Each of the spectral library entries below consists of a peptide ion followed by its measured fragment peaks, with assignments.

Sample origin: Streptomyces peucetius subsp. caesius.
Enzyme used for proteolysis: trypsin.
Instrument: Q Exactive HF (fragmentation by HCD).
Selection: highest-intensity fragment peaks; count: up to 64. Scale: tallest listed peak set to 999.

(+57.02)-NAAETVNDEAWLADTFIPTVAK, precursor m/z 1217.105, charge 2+
172.0717:79 = b1
181.0969:54 = int. PT-H2O
198.0876:35
199.1077:46 = int. PT
200.1400:19 = y2-H2O
201.0872:24 = int. AE
201.1234:20 = y2-NH3
215.1143:225 = a2
218.1499:88 = y2
226.0822:78 = b2-NH3
243.1088:549 = b2
269.1242:43
280.1659:81 = int. PTV-H2O
284.1242:48 = int. AET-H2O
297.1195:172 = b3-NH3
298.1762:77 = int. PTV
301.5211:27
302.1344:43 = int. AET
314.1461:192 = b3
317.2189:80 = y3
341.2173:33
369.2134:91 = int. PTVA
383.1945:22
418.2679:44 = y4
426.1625:36 = b4-NH3
430.1562:24 = int. NDEA
443.1892:160 = b4
497.3086:82 = y5-H2O
509.1990:71
515.3190:999 = y5
526.2258:354 = b5-H2O
544.2357:92 = b5
548.2696:41
559.2368:20
608.2689:52
625.2951:203 = b6-H2O
628.4016:106 = y6
630.2700:24
643.3079:21 = b6
661.3539:31
712.2988:20
757.3459:26 = b7
775.4711:44 = y7
872.3734:18 = b8
876.5227:76 = y8
984.3907:21 = b9-NH3
991.5444:67 = y9
1001.4102:45 = b9
1037.4270:19
1055.4219:23 = b10-NH3
1062.5841:179 = y10
1072.4612:57 = b10
1175.6705:149 = y11
1258.5449:24 = b11
1259.5240:21
1361.7520:98 = y12
1432.7847:46 = y13
1561.8209:21 = y14
1562.8136:25 = y14 isotope
1676.8430:26 = y15
1790.9061:66 = y16
1791.8859:44
1991.0076:23 = y18
1991.9624:20
Est. probability: 0.85